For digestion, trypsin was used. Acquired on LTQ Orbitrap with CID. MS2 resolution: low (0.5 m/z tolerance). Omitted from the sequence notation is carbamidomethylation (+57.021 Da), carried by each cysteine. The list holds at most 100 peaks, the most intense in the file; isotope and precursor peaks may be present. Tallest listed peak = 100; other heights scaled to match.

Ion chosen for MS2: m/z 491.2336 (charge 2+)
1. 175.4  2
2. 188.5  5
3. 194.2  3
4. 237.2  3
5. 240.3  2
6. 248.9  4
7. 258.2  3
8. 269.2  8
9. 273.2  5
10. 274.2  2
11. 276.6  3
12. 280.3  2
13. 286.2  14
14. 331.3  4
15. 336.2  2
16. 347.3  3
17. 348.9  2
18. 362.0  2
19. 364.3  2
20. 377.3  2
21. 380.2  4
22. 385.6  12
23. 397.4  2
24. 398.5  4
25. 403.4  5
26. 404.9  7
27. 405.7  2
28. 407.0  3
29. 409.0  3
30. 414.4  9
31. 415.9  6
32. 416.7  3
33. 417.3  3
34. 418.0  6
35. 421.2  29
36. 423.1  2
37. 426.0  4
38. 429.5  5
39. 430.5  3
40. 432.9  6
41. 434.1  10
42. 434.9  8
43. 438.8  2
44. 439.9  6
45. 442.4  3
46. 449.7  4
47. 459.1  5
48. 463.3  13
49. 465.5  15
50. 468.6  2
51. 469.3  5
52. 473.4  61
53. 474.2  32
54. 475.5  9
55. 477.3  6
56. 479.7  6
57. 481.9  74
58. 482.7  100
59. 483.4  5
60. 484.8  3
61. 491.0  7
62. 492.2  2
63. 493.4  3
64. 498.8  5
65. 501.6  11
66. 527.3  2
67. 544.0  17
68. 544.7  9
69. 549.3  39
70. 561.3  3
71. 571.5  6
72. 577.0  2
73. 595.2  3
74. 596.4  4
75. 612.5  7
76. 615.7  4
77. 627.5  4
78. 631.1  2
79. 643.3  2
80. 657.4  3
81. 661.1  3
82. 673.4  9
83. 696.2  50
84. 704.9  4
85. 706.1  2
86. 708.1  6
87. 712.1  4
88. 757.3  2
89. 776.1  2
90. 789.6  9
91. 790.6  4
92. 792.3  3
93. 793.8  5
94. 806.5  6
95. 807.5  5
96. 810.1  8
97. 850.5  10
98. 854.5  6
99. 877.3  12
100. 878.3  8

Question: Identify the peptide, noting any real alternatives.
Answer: NGNFQM[Oxidation]VR (very strong)

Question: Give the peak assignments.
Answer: 482.7 p-H2O²⁺, 696.2 y5, 549.3 y4, 421.2 y3, 286.2 b3, 434.1 y7²⁺, 561.3 b5, 258.2 a3, 274.2 y2

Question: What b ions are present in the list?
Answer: b3 and b5.

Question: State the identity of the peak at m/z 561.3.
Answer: m/z 561.3: b5, the first 5 residues (NGNFQ), charge 1+.